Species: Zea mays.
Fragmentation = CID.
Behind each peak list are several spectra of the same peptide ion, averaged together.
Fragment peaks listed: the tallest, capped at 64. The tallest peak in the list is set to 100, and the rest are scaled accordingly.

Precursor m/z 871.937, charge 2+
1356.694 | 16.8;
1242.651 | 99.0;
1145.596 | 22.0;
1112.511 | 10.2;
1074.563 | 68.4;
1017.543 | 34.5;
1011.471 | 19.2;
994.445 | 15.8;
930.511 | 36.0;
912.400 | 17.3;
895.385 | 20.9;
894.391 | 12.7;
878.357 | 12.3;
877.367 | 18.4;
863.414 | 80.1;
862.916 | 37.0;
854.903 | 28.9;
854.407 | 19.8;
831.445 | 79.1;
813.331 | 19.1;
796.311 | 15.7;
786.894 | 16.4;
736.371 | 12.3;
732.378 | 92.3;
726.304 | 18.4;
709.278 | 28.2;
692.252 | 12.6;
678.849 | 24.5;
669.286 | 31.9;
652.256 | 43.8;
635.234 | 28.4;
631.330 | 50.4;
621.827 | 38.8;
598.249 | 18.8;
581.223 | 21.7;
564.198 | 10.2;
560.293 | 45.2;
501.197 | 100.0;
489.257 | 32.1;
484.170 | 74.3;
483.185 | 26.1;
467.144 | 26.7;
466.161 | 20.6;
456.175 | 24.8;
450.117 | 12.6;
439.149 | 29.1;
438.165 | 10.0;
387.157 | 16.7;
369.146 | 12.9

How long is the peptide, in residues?
The peptide is 18 residues long.

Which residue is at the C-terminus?
K, lysine.

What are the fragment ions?
y4 = 489.257, y5 +A = 560.293, y6 +A = 631.330, y7 +T = 732.378, y8 +V = 831.445, y9 +V = 930.511, y10 +S = 1017.543, y11 +G = 1074.563, y12 +A = 1145.596, y13 +P = 1242.651, y13 2+ = 621.827, y14 +N = 1356.694, y14 2+ = 678.849, b4 = 387.157, b5 +N = 501.197, b6 +P = 598.249, b7 +A = 669.286, b8 +G = 726.304, b9 +S = 813.331, b10 +V = 912.400, b11 +V = 1011.471, b12 +T = 1112.511, b4-H2O = 369.146, b5-H2O = 483.185, b5-NH3 = 484.170, b6-NH3 = 581.223, b7-NH3 = 652.256, b8-NH3 = 709.278, b9-NH3 = 796.311, b10-H2O = 894.391, b10-NH3 = 895.385, b11-NH3 = 994.445, precursor-H2O 2+ = 862.916, precursor-NH3 2+ = 863.414

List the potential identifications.
* GNTNNPAGSVVTAANVEK (prob. 99%)

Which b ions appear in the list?
b4, b5, b6, b7, b8, b9, b10, b11 and b12.